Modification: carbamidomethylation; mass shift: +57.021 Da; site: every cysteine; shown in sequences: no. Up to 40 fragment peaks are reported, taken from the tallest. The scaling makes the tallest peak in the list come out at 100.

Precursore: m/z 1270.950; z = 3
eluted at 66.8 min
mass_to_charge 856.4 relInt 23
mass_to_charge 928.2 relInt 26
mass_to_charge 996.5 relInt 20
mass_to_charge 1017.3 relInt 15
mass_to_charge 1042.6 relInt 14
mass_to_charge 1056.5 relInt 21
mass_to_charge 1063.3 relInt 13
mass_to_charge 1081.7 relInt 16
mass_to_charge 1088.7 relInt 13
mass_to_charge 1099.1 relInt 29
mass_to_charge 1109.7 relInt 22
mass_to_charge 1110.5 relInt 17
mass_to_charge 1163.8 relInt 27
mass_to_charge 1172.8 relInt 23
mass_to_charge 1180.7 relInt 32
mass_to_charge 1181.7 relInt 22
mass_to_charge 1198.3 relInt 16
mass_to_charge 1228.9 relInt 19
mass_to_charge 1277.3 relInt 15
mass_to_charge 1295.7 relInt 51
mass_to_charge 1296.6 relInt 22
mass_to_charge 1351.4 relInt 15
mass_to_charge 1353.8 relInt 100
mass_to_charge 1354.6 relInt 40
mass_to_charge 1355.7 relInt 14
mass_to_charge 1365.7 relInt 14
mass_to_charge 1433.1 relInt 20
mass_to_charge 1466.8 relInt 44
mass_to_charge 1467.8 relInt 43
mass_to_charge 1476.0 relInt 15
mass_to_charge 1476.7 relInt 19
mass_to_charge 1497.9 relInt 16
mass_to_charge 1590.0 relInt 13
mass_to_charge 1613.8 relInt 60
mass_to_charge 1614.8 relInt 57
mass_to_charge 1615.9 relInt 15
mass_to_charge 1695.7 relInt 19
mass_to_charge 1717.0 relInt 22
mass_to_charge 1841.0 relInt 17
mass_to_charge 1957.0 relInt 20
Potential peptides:
- FATTFYQHLADSKNDN[Deamidated]DNIFLSPLSISTAFAMTK as its M+1 isotope [35%]
- FATTFYQHLADSKN[Deamidated]DNDNIFLSPLSISTAFAMTK as its M+1 isotope [35%]
- anything else [30%]
Measured neutral mass: 3809.828 Da (M+1 peak)
Ion assignments (first sequence): 856.4 is y8, 928.2 is b16^2, 996.5 is b8, 1042.6 is b18^2, 1056.5 is y10, 1081.7 is a9 or y29^3, 1099.1 is b19^2, 1109.7 is b9, 1110.5 is b9 13C, 1163.8 is b20-H2O^2, 1172.8 is b20^2, 1180.7 is b10, 1181.7 is b10 13C, 1198.3 is y32^3, 1295.7 is b11, 1296.6 is b11 13C, 1351.4 is y25^2, 1353.8 is y13, 1354.6 is y13 13C, 1365.7 is b12-NH3, 1466.8 is y14, 1467.8 is y14 13C, 1476.7 is y27^2, 1613.8 is y15, 1614.8 is y15 13C, 1695.7 is y30^2, 1841.0 is y17

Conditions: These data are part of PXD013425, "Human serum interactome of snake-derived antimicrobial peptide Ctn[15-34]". The sample is from Homo sapiens. Protease used: trypsin. These are CID spectra acquired on LTQ Orbitrap Velos. Fragment masses are of low resolution, good to about 0.5 m/z.